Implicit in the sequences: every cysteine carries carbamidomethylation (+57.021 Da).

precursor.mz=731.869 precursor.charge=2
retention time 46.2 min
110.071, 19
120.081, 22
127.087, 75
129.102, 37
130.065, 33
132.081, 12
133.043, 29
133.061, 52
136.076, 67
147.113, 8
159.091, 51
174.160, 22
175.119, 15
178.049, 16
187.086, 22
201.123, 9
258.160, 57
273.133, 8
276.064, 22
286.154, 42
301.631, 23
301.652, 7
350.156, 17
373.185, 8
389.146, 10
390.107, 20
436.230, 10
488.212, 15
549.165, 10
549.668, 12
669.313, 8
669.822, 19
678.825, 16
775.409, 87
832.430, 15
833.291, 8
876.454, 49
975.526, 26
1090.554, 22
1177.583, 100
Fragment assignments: {"120.081": "immonium F", "159.091": "immonium W", "175.119": "y1", "201.123": "int(VT)", "258.160": "a2", "286.154": "b2", "373.185": "b3", "389.146": "int(WSD)", "436.230": "y3", "488.212": "b4", "775.409": "y6", "876.454": "y7", "975.526": "y8", "1090.554": "y9", "1177.583": "y10"}
Leading candidate: VWSDVTPLEFNR
Assignment confidence: very strong
Mods: none
Matched intensity: 48%
Bond coverage: 7 of 11
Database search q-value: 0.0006
Order not shown by the fragments: V1-W2, P7-E9, F10-N11

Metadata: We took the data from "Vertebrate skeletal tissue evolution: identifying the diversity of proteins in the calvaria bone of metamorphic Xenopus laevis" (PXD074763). The sample was obtained from Xenopus laevis. Peptides were produced with trypsin as the protease. The instrument was Q Exactive HF-X, and the fragmentation method was HCD.